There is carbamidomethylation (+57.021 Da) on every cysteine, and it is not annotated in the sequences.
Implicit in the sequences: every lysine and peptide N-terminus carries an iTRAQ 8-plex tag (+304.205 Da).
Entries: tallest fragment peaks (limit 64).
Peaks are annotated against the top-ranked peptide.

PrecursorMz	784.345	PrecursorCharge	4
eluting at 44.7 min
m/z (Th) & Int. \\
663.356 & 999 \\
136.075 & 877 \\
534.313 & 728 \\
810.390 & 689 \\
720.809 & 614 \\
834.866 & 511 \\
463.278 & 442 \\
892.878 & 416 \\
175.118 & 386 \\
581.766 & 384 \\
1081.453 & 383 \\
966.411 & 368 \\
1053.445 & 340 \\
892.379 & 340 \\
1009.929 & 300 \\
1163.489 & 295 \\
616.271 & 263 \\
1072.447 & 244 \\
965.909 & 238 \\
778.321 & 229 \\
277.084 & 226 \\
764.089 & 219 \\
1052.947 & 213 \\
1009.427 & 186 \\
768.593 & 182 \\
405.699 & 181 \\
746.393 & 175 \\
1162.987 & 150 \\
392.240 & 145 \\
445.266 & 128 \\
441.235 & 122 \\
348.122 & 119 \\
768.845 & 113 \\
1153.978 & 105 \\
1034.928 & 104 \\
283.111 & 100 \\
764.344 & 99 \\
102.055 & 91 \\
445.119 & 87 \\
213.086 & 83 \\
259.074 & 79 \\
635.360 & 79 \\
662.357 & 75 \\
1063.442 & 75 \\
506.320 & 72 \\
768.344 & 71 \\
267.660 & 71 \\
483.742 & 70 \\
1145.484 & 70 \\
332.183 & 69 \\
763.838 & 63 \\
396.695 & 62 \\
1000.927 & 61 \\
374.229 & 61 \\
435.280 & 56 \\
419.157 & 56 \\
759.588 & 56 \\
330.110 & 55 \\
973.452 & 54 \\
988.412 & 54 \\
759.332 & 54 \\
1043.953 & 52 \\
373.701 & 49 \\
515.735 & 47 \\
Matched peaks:
102.06 → immonium E
136.08 → immonium Y
175.12 → y1
259.07 → EM(ox)-H2O internal
277.08 → EM(ox) internal
330.11 → AEM(ox)-H2O internal
348.12 → AEM(ox) internal
392.24 → b1
419.16 → AAEM(ox) internal
435.28 → a2
445.27 → b2-H2O
463.28 → b2
506.32 → a3
534.31 → b3
581.77 → y8^2
616.27 → y4
635.36 → a4
663.36 → b4
720.81 → y10^2
746.39 → b5-CH4SO
768.34 → precursor-CH4SO^4
768.59 → precursor-CH4SO^4 iso1
768.85 → precursor-CH4SO^4 iso2
778.32 → y11^2
810.39 → b5
834.87 → y12^2
892.38 → y13^2
892.88 → y13^2 iso1
965.91 → y14^2
966.41 → y14^2 iso1
973.45 → b6
1000.93 → y15-NH3^2
1009.43 → y15^2
1009.93 → y15^2 iso1
1043.95 → y16-H2O^2
1052.95 → y16^2
1053.45 → y16^2 iso1
1072.45 → y17-H2O^2
1081.45 → y17^2
1145.48 → y8-NH3
1153.98 → y18-H2O^2
1162.99 → y18^2
1163.49 → y18^2 iso1
Best hit: SAAEM(ox)YGSSFDLDYDFQRDYYDR (0.99)
Formula: C131[13C]7H192N33[15N]O48S | Theoretical neutral mass: 3133.3554 Da | Explained intensity: 87% | Observed mass: 3133.351 Da

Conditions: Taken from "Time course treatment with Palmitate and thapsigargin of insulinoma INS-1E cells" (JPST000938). The sample analysed here came from Rattus rattus. The sample: material: INS-1E insulinoma cells; strain: INS-1E. The sample was digested using trypsin. Run on LTQ Orbitrap Velos, fragmented with HCD.